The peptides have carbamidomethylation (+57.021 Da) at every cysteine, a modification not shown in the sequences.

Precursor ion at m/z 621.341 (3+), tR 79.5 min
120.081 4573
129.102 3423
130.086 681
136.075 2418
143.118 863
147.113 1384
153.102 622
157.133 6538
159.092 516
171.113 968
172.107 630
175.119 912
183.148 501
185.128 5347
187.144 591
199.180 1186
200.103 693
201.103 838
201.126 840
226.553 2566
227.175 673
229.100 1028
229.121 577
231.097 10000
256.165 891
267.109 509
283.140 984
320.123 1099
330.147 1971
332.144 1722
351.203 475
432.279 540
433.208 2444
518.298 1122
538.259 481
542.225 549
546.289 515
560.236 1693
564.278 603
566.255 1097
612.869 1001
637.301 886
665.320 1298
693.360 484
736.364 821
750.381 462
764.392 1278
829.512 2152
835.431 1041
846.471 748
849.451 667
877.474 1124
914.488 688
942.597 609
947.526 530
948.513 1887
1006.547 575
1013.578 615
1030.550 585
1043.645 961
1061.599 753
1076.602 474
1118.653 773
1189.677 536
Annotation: 231.097 = y2 | 332.144 = y3 | 560.236 = y5 | 914.488 = y8 | 1013.578 = y9 | 185.128 = b2 | 256.165 = b3 | 750.381 = b7 | 849.451 = b8 | 948.513 = b9 | 1061.599 = b10 | 1189.677 = b11 | 542.225 = y5-H2O | 157.133 = a2 | 330.147 = int(PMT)
Best candidate: LAAIDEHVVIKIPMTPD
Confidence in the match: 99%
Modifications: none
Molecular formula: C84H140N20O25S
Explained intensity: 40%
Source protein: Probable transaldolase (tal, H9UEJ5)
Position in protein: 73-89
Taxon: Fervidobacterium pennivorans
Neutral mass: 1861.001 Da
Specificity: one end was not made by the enzyme

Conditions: Organism: Fervidobacterium pennivorans DSM 9078. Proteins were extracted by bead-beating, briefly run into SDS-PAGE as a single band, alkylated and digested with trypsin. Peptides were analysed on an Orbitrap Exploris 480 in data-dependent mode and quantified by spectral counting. Recorded for this sample: strain: DSM 9078; genome: CP003260. Protease used: trypsin. Run on Orbitrap Exploris 480.